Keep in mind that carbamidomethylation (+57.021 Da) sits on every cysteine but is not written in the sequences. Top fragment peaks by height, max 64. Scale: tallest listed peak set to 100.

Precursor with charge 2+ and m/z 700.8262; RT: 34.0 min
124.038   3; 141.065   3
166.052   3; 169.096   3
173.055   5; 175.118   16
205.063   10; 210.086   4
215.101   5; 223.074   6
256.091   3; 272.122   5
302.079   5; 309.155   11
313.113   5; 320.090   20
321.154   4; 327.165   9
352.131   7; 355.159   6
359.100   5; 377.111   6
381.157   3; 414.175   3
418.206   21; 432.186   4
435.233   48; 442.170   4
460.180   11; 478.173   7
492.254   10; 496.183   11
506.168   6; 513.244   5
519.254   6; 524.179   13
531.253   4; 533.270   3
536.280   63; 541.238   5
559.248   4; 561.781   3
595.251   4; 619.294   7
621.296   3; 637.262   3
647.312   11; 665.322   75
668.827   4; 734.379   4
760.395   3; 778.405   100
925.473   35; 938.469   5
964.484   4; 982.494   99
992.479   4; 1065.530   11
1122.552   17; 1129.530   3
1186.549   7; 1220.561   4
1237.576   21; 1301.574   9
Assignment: VN[+0.9840]GM[+15.9949]GFIETPYR (prob. 99%)
Mass error: -4.5 ppm | Share of listed intensity explained: 77% | Bond coverage: 10 of 11 | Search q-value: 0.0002 | Protein match: DNA-directed RNA polymerase subunit beta (rpoB, A5FIJ3) | Protein's organism: Flavobacterium johnsoniae | Precursor neutral mass: 1399.638 Da
Explained peaks:
124.038   3 = unassigned; 141.065   3 = unassigned
166.052   3 = unassigned; 169.096   3 = unassigned
173.055   5 = internal N[+0.9840]G; 175.118   16 = y1
205.063   10 = internal GM[+15.9949]; 210.086   4 = unassigned
215.101   5 = b2; 223.074   6 = unassigned
256.091   3 = unassigned; 272.122   5 = b3
302.079   5 = unassigned; 309.155   11 = unassigned
313.113   5 = unassigned; 320.090   20 = internal N[+0.9840]GM[+15.9949]
321.154   4 = y2-NH3; 327.165   9 = unassigned
352.131   7 = internal M[+15.9949]GF; 355.159   6 = b4-CH4SO
359.100   5 = unassigned; 377.111   6 = internal N[+0.9840]GM[+15.9949]G
381.157   3 = unassigned; 414.175   3 = unassigned
418.206   21 = y3-NH3; 432.186   4 = unassigned
435.233   48 = y3; 442.170   4 = unassigned
460.180   11 = unassigned; 478.173   7 = unassigned
492.254   10 = unassigned; 496.183   11 = unassigned
506.168   6 = unassigned; 513.244   5 = unassigned
519.254   6 = y4-NH3; 524.179   13 = unassigned
531.253   4 = unassigned; 533.270   3 = unassigned
536.280   63 = y4; 541.238   5 = unassigned
559.248   4 = b6-CH4SO; 561.781   3 = unassigned
595.251   4 = unassigned; 619.294   7 = unassigned
621.296   3 = unassigned; 637.262   3 = unassigned
647.312   11 = y5-H2O; 665.322   75 = y5
668.827   4 = parent-CH4SO^2; 734.379   4 = unassigned
760.395   3 = y6-H2O; 778.405   100 = y6
925.473   35 = y7; 938.469   5 = unassigned
964.484   4 = y8-H2O; 982.494   99 = y8
992.479   4 = unassigned; 1065.530   11 = y9-CH4SO
1122.552   17 = y10-CH4SO; 1129.530   3 = y9
1186.549   7 = y10; 1220.561   4 = unassigned
1237.576   21 = y11-CH4SO; 1301.574   9 = y11

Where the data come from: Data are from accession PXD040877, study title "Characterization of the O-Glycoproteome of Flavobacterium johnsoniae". Organism of origin: Flavobacterium johnsoniae UW101. The sample: strain: UW101; material: soluble fraction; extract: SDS-PAGE gel bands, trypsin digest. The proteins underwent trypsin digestion. Note that the instrument was Orbitrap Fusion Lumos.